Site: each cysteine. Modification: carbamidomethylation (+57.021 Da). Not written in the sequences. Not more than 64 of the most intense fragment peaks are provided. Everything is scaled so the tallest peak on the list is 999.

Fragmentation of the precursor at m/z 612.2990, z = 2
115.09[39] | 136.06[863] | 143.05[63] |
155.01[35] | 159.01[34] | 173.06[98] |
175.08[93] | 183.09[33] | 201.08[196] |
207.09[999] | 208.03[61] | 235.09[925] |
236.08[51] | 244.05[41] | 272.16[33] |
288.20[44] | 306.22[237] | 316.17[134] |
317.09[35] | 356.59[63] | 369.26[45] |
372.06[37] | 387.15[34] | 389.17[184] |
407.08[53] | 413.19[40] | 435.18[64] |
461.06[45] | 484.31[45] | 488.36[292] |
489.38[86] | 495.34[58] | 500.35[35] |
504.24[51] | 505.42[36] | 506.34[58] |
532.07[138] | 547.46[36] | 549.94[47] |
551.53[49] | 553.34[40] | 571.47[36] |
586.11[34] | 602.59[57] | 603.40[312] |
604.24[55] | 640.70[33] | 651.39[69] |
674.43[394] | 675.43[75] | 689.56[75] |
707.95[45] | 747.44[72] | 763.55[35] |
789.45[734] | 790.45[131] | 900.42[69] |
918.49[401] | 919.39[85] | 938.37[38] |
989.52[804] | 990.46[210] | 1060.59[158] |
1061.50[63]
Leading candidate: YAAEDADVTLR (confidence 0.99)
Chemical formula: C52H82N14O20
Monoisotopic mass: 1222.5830 Da
Precursor error: +0.4 ppm
Matched intensity: 64%
Bond coverage: 8 of 10
Order not shown by the fragments: A6-D7, T9-L10
Annotated peaks: y1+ at 175.08, a2+ at 207.09, b2+ at 235.09, b3+ at 306.22, y3+ at 389.17, b4+ at 435.18, y4+ at 488.36, y4+ 13C at 489.38, y9++ at 495.34, y6+ at 674.43, y6+ 13C at 675.43, y7+ at 789.45, y7+ 13C at 790.45, y8-H2O+ at 900.42, y8+ at 918.49, y8+ 13C at 919.39, y9+ at 989.52, y9+ 13C at 990.46, y10+ at 1060.59, y10+ 13C at 1061.50

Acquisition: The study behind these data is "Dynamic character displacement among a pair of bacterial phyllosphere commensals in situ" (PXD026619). The study's record names Rhizobium sp. Leaf68 and Sphingomonas sp. Leaf257. The protein sample was treated with trypsin for digestion. How were the spectra acquired? On Orbitrap Fusion, using HCD. MS2 resolution: low (0.5 m/z tolerance).